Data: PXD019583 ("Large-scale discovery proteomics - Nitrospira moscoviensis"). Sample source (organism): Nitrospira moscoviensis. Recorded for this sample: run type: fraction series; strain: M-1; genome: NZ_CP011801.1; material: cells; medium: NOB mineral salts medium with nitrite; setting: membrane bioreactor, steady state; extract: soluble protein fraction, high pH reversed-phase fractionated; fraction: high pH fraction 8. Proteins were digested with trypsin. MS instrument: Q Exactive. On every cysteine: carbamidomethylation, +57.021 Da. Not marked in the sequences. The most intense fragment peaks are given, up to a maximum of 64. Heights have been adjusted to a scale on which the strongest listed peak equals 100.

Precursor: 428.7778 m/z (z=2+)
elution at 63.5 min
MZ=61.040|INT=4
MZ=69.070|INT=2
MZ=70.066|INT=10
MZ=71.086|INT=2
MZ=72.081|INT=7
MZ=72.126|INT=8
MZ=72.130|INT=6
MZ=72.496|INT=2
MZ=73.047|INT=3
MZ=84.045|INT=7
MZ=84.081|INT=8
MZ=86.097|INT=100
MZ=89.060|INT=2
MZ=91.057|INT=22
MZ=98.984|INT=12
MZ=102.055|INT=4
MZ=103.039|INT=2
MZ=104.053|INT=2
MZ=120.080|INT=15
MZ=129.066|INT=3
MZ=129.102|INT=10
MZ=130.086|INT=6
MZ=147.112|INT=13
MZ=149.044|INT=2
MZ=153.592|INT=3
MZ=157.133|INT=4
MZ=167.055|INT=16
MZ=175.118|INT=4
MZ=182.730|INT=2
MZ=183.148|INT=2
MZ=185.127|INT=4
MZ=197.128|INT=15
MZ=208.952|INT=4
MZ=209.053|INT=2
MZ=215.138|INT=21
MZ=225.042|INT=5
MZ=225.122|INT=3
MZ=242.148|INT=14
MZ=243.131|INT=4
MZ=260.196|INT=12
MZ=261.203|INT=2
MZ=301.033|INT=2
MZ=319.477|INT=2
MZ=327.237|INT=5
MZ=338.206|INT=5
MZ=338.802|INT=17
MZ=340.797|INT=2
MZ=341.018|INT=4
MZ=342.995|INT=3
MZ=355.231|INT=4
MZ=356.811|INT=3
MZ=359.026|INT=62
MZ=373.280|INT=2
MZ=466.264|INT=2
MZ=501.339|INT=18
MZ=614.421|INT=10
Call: ELLAGLLK
Estimated probability: 0.99
Modifications: none
Elemental formula: C40H73N9O11
Calculated mass: 855.5430 Da
Mass error: -2.2 ppm
Cleavages seen: 5 of 7
Protein: AMP nucleosidase (NITMOv2_4287, A0A0K2GIH1)
Location: 43-50
Residues the ladder does not order: E1-L2, A4-G5
Assigned peaks:
MZ=61.040|INT=4 [unknown]
MZ=69.070|INT=2 [unknown]
MZ=70.066|INT=10 [unknown]
MZ=71.086|INT=2 [unknown]
MZ=72.081|INT=7 [unknown]
MZ=72.126|INT=8 [unknown]
MZ=72.130|INT=6 [unknown]
MZ=72.496|INT=2 [unknown]
MZ=73.047|INT=3 [unknown]
MZ=84.045|INT=7 [immonium E-H2O]
MZ=84.081|INT=8 [immonium K-NH3]
MZ=86.097|INT=100 [immonium L/I]
MZ=89.060|INT=2 [unknown]
MZ=91.057|INT=22 [unknown]
MZ=98.984|INT=12 [unknown]
MZ=102.055|INT=4 [a1]
MZ=103.039|INT=2 [unknown]
MZ=104.053|INT=2 [unknown]
MZ=120.080|INT=15 [unknown]
MZ=129.066|INT=3 [unknown]
MZ=129.102|INT=10 [y1-H2O]
MZ=130.086|INT=6 [y1-NH3]
MZ=147.112|INT=13 [y1]
MZ=149.044|INT=2 [unknown]
MZ=153.592|INT=3 [unknown]
MZ=157.133|INT=4 [unknown]
MZ=167.055|INT=16 [unknown]
MZ=175.118|INT=4 [unknown]
MZ=182.730|INT=2 [unknown]
MZ=183.148|INT=2 [unknown]
MZ=185.127|INT=4 [unknown]
MZ=197.128|INT=15 [unknown]
MZ=208.952|INT=4 [unknown]
MZ=209.053|INT=2 [unknown]
MZ=215.138|INT=21 [a2]
MZ=225.042|INT=5 [unknown]
MZ=225.122|INT=3 [b2-H2O]
MZ=242.148|INT=14 [LAG internal]
MZ=243.131|INT=4 [b2]
MZ=260.196|INT=12 [y2]
MZ=261.203|INT=2 [unknown]
MZ=301.033|INT=2 [unknown]
MZ=319.477|INT=2 [unknown]
MZ=327.237|INT=5 [unknown]
MZ=338.206|INT=5 [b3-H2O]
MZ=338.802|INT=17 [unknown]
MZ=340.797|INT=2 [unknown]
MZ=341.018|INT=4 [unknown]
MZ=342.995|INT=3 [unknown]
MZ=355.231|INT=4 [LLAG internal]
MZ=356.811|INT=3 [unknown]
MZ=359.026|INT=62 [unknown]
MZ=373.280|INT=2 [y3]
MZ=466.264|INT=2 [b5-H2O]
MZ=501.339|INT=18 [y5]
MZ=614.421|INT=10 [y6]